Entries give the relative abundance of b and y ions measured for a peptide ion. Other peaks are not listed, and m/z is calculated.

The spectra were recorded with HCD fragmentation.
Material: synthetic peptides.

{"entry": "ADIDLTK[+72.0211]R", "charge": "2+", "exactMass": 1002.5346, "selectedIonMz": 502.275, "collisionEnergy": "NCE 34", "peaks": [[175.119, 207, "y1"], [187.071, 160, "b2"], [300.155, 34, "b3"], [375.235, 80, "y2"], [415.182, 69, "b4"], [476.283, 398, "y3"], [589.367, 540, "y4"], [704.394, 999, "y5"], [817.478, 256, "y6"], [932.505, 81, "y7"]]}

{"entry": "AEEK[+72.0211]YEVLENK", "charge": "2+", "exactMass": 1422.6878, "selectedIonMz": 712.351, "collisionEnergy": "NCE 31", "peaks": [[147.113, 306, "y1"], [201.087, 879, "b2"], [261.156, 777, "y2"], [347.158, 94, "b5 2+"], [390.198, 338, "y3"], [503.282, 802, "y4"], [530.246, 201, "b4"], [547.790, 134, "y8 2+"], [602.351, 315, "y5"], [693.309, 99, "b5"], [731.393, 542, "y6"], [822.352, 35, "b6"], [894.457, 999, "y7"], [921.420, 95, "b7"], [1094.573, 339, "y8"], [1223.615, 340, "y9"], [1277.590, 26, "b10"]]}

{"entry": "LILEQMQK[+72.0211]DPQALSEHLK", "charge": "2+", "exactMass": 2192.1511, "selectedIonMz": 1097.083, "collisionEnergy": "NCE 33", "peaks": [[147.113, 23, "y1"], [227.175, 406, "b2"], [260.197, 43, "y2"], [340.259, 109, "b3"], [397.256, 188, "y3"], [469.302, 77, "b4"], [511.785, 12, "y9 2+"], [526.298, 74, "y4"], [597.361, 64, "b5"], [613.330, 244, "y5"], [669.357, 9, "y11 2+"], [726.414, 110, "y6"], [728.401, 51, "b6"], [797.452, 139, "y7"], [798.906, 10, "y13 2+"], [856.460, 17, "b7"], [925.510, 28, "y8"], [983.999, 7, "y16 2+"], [1022.563, 999, "y9"], [1024.030, 7, "b17 2+"], [1056.576, 14, "b8"], [1137.590, 236, "y10"], [1171.603, 15, "b9"], [1337.706, 170, "y11"], [1465.765, 66, "y12"], [1467.751, 13, "b12"], [1596.805, 107, "y13"], [1724.864, 15, "y14"], [1853.906, 15, "y15"], [1966.990, 7, "y16"]]}

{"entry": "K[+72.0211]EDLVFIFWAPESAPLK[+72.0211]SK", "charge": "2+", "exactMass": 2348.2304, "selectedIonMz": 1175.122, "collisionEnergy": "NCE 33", "peaks": [[147.113, 49, "y1"], [234.145, 62, "y2"], [330.166, 22, "b2"], [434.261, 173, "y3"], [547.345, 32, "y4"], [644.398, 955, "y5"], [715.435, 145, "y6"], [802.467, 172, "y7"], [1010.543, 64, "y17 2+"], [1028.562, 999, "y9"], [1064.566, 25, "b8"], [1099.599, 894, "y10"], [1285.679, 30, "y11"], [1432.747, 30, "y12"]]}

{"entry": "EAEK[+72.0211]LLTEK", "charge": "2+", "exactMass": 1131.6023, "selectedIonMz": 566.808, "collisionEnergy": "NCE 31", "peaks": [[147.113, 586, "y1"], [201.087, 367, "b2"], [276.155, 366, "y2"], [377.203, 966, "y3"], [402.247, 116, "y6 2+"], [429.234, 3, "b7 2+"], [466.769, 8, "y7 2+"], [490.287, 949, "y4"], [502.287, 128, "y8 2+"], [530.246, 40, "b4"], [603.371, 999, "y5"], [643.330, 28, "b5"], [756.414, 5, "b6"], [803.487, 451, "y6"], [932.530, 265, "y7"], [1003.567, 72, "y8"]]}

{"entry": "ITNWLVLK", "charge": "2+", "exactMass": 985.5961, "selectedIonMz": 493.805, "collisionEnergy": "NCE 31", "peaks": [[147.113, 589, "y1"], [215.139, 515, "b2"], [260.197, 422, "y2"], [329.182, 159, "b3"], [329.718, 7, "y5 2+"], [359.265, 270, "y3"], [386.739, 11, "y6 2+"], [472.349, 277, "y4"], [515.261, 263, "b4"], [628.345, 85, "b5"], [658.429, 125, "y5"], [727.414, 40, "b6"], [772.472, 879, "y6"], [873.519, 999, "y7"]]}

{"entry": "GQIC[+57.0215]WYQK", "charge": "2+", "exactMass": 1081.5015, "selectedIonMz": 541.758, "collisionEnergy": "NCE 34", "peaks": [[147.113, 311, "y1"], [186.087, 999, "b2"], [275.171, 227, "y2"], [299.171, 102, "b3"], [392.676, 42, "y5 2+"], [438.235, 379, "y3"], [449.218, 152, "y6 2+"], [624.314, 380, "y4"], [784.345, 742, "y5"], [897.429, 551, "y6"]]}